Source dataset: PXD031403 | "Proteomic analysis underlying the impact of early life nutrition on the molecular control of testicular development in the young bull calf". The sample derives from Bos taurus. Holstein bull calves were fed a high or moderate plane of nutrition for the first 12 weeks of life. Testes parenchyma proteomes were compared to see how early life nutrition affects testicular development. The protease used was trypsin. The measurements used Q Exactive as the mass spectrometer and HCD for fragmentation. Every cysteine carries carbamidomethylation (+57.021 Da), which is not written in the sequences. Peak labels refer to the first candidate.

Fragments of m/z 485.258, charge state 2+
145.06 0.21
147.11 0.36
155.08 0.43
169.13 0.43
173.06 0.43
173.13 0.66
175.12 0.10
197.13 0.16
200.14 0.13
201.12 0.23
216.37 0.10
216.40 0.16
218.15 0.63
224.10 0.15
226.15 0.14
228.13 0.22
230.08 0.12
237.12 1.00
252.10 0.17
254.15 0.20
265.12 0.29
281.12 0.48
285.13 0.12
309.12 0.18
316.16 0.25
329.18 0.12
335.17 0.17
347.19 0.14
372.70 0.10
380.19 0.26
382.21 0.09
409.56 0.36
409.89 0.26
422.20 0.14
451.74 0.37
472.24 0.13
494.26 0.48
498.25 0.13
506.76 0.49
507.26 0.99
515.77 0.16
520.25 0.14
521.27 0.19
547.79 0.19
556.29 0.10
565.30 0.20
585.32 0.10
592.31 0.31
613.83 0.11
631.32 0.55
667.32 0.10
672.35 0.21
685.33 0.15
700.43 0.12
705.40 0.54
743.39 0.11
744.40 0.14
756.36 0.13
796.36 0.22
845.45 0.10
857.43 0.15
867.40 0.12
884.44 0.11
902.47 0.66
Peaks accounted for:
- y1 +K, 147.11
- y4 +GSM, 422.20
- y5 +V, 521.27
- y6 +A, 592.31
- y7 +L, 705.40
- b2 +TY, 265.12
- a2, 237.12
Proposed sequence: TYLAVGSMK
P(correct): 0.99
Mods: none | Chemical formula: C43H72N10O13S | Explained intensity: 17% | From protein: Integrin subunit alpha 4 (ITGA4, F1MEF6) | Protein positions: 647-655
Likely also present: GDGPVQGTIHFEAK (3+), giving b2 173.06, y2 218.15, b3 230.08, y3 347.19, y4 494.26, y5 631.32, y6 744.40, y7 845.45, y8 902.47